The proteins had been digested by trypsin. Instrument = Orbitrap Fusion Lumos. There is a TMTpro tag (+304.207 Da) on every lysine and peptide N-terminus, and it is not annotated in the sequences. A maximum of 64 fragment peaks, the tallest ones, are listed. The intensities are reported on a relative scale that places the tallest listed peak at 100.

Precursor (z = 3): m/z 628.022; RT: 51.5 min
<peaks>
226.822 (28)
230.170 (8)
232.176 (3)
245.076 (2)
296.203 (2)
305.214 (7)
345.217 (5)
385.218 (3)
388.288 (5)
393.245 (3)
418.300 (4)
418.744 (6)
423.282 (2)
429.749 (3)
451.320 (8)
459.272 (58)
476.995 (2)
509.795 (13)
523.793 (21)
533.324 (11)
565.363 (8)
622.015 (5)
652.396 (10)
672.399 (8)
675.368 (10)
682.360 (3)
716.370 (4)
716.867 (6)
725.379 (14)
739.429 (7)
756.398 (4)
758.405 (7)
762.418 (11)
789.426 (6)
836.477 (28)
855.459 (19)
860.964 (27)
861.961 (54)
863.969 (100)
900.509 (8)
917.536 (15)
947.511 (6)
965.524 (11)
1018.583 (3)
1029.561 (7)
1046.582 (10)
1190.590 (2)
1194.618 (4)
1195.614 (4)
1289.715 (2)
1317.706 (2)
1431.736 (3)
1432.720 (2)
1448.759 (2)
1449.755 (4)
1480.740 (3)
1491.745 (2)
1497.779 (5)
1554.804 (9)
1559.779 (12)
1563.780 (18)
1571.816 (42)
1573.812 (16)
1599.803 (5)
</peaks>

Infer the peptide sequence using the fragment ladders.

Precursor m/z 628.022 at 3+ works out to 1881.044 Da neutral mass.

y series, C-terminal end first, starting from the mass of water plus a proton (19.018):
y1 451.320: +432.302 = K(+304.21)
y2 565.363: +114.043 = N
y3 652.396: +87.033 = S
y4 739.429: +87.033 = S
y5 836.477: +97.048 = P
y6 965.524: +129.047 = E
Last y ion to whole peptide (MH+): 916.53 = an unread stretch

b ions, from the N-terminus, starting at a proton (1.007):
b1 418.300: +417.293 = L/I with the terminal +304.21
b2 533.324: +115.024 = D
b 917.536: +384.212 = an unread stretch
b 1046.582: +129.046 = E
b 1317.706: +271.124 = maybe D + R; order not shown
b 1431.736: +114.030 = N
Step from the last b ion to MH+ less water: 432.30 = K(+304.21)

Partial sequence: LD[384.212 Da]EPSSNK. Leu and Ile weigh the same, so both are written L.

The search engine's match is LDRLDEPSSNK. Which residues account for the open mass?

384.212 = RLD (calculated 384.212)
Total: 1881.045 Da calculated, 1881.044 Da from the precursor.

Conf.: very high
Marked peaks: 451.320 (y1), 565.363 (y2), 652.396 (y3), 739.429 (y4), 836.477 (y5), 418.744 (y5++), 965.524 (y6), 675.368 (y9++), 418.300 (b1), 533.324 (b2), 345.217 (b3++), 917.536 (b5), 459.272 (b5++), 1046.582 (b6), 523.793 (b6++), 1317.706 (b9), 1431.736 (b10), 716.370 (b10++), 947.511 (y6-H2O), 672.399 (b3-NH3), 393.245 (b4-NH3++), 900.509 (b5-NH3), 1029.561 (b6-NH3), 1018.583 (a6), 622.015 (p-H2O+++), 385.218 (int(DRL)), 305.214 (tag ion), 716.867 (b10++ isotope)